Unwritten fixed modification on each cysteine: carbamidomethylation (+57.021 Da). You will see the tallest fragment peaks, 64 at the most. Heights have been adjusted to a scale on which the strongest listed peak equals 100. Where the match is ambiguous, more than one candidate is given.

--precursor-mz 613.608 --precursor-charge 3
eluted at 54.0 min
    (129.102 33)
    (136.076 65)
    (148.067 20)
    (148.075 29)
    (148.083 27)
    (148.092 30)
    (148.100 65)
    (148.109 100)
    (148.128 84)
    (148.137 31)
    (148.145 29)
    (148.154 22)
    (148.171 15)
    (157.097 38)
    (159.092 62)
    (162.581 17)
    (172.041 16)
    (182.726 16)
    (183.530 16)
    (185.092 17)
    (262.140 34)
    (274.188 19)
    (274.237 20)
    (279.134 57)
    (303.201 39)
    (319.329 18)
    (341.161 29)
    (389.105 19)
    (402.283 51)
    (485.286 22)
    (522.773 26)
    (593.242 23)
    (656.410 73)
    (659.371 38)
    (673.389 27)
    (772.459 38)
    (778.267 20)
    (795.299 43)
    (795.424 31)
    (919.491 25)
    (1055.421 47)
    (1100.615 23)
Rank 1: SPWGKLDPYDSSEDDK
Confidence in the match: probable, 90%
Modified residues: none | Chemical formula: C80H115N19O31 | Theoretical neutral mass: 1837.8006 Da | Share of listed intensity explained: 30% | Bond coverage: 5 of 15 | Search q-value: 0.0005 | Protein match: Septin-4 (SEPTIN4, O43236) | Precursor neutral mass: 1837.802 Da | Order taken from the database: S1-P2, W3-D7, P8-Y9, D10-S11, S12-D14, D15-K16
Identified fragments: {"129.102": "y1-H2O", "136.076": "imm Y", "157.097": "a2", "159.092": "imm W", "185.092": "b2", "262.140": "y2", "341.161": "internal PWG", "485.286": "internal WGKL", "593.242": "y5", "778.267": "y7-NH3", "795.299": "y7", "1055.421": "y9"}

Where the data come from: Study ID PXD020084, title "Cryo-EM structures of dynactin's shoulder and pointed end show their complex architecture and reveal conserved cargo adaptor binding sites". The sample was sourced from Homo sapiens. Recorded for this sample: run type: fraction series; material: purified dynactin complex from brain; treatment: BS3 crosslinking; dose: 1.5 mM BS3; time: 2 hours crosslinking at 4 °C; extract: strong cation exchange crosslink enrichment; fraction: SCX fractions 16-17. Proteins were cut into peptides with trypsin. For these measurements the instrument was Orbitrap Fusion Lumos.